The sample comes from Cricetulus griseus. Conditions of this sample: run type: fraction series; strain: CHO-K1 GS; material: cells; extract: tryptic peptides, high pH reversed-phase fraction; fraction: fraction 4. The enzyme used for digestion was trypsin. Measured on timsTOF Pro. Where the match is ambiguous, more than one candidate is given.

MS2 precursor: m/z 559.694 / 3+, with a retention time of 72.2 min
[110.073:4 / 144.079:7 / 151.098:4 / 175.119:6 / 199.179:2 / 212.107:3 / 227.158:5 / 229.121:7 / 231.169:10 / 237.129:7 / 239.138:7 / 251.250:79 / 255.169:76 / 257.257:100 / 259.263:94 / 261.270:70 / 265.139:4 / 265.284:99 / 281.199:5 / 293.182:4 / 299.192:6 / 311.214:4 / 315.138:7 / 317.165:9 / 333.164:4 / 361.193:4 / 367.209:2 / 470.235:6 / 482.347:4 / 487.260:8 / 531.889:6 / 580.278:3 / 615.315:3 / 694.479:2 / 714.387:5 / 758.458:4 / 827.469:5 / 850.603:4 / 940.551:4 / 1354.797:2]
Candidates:
1. [+304.2071]-K[+304.2071]LIVQPNTR (fairly confident)
Mods: a TMTpro tag on the N-terminus and a TMTpro tag on K1 | Chemical formula: C63[13C]14H135N17[15N]4O19 | Intensity explained: 7% | Bond coverage: 6 of 8 | Measured neutral mass: 1676.060 Da | Residues whose order the peaks leave open: P6-T8
Annotation:
[110.073:4 unknown / 144.079:7 unknown / 151.098:4 unknown / 175.119:6 y1 / 199.179:2 unknown / 212.107:3 unknown / 227.158:5 unknown / 229.121:7 unknown / 231.169:10 unknown / 237.129:7 unknown / 239.138:7 unknown / 251.250:79 unknown / 255.169:76 unknown / 257.257:100 unknown / 259.263:94 unknown / 261.270:70 unknown / 265.139:4 unknown / 265.284:99 unknown / 281.199:5 unknown / 293.182:4 unknown / 299.192:6 unknown / 311.214:4 unknown / 315.138:7 unknown / 317.165:9 unknown / 333.164:4 unknown / 361.193:4 unknown / 367.209:2 unknown / 470.235:6 y4-NH3 / 482.347:4 b3++ / 487.260:8 y4 / 531.889:6 b4++ / 580.278:3 unknown / 615.315:3 y5 / 694.479:2 unknown / 714.387:5 y6 / 758.458:4 unknown / 827.469:5 y7 / 850.603:4 b2 / 940.551:4 y8 / 1354.797:2 unknown]